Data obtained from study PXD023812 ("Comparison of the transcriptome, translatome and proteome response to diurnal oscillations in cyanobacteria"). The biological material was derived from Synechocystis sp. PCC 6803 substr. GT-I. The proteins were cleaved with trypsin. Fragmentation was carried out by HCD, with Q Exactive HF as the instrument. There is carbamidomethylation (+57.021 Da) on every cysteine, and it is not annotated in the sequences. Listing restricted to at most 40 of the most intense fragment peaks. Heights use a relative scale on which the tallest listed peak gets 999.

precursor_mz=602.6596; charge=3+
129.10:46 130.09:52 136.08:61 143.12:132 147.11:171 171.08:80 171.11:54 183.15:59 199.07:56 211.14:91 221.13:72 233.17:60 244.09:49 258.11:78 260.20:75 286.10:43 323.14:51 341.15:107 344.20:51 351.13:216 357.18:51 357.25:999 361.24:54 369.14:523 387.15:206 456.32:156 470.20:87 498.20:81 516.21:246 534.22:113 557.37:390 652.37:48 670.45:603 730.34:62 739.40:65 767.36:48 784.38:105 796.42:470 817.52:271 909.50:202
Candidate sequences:
  GLQELNELIGSYQTLK	near certain
PTMs: none
Bond coverage: 9 of 15
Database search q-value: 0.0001
Source protein: magnesium chelatase (chlH, P73020)
Observed mass: 1804.957 Da
Order not shown by the fragments: G1-L2, Q3-E7, Y12-Q13
What each peak is: 129.10 y1-H2O, 130.09 y1-NH3, 136.08 Imm-Y, 143.12 a2, 147.11 y1, 171.11 b2, 260.20 y2, 357.18 ELN internal, 361.24 y3, 652.37 y5, 739.40 y6, 767.36 b7-NH3, 784.38 b7, 796.42 y7, 909.50 y8